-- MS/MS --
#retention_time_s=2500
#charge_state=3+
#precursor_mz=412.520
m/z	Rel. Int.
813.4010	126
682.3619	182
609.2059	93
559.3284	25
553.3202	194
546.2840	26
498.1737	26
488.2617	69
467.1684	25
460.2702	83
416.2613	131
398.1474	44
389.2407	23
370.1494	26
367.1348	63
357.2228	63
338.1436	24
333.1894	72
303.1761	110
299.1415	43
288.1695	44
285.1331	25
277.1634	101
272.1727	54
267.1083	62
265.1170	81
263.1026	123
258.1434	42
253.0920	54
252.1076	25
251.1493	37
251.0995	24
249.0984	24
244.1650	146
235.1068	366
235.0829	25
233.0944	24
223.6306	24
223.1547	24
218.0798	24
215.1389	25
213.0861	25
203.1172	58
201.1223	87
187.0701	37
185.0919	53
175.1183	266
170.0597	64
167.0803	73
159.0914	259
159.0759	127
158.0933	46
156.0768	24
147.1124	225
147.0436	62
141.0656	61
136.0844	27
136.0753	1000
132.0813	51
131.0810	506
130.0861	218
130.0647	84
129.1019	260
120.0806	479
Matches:
- YEMDHNIWK	likely, 80%
Precursor neutral mass: 1234.538 Da
Identified fragments:
| m/z | ion |
|---|---|
| 129.1019 | y1-18 |
| 130.0861 | y1-17 |
| 136.0753 | Y immonium |
| 147.1124 | y1 |
| 159.0914 | W immonium |
| 265.1170 | a2 |
| 333.1894 | y2 |
| 367.1348 | int(DHN) |
| 498.1737 | int(MDHN) |

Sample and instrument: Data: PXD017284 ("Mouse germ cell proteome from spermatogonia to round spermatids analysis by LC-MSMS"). The sample material stems from Mus musculus. The sample: material: male germ cells; fraction: fraction 1. Enzyme used for proteolysis: trypsin. Instrument: Q Exactive HF, HCD.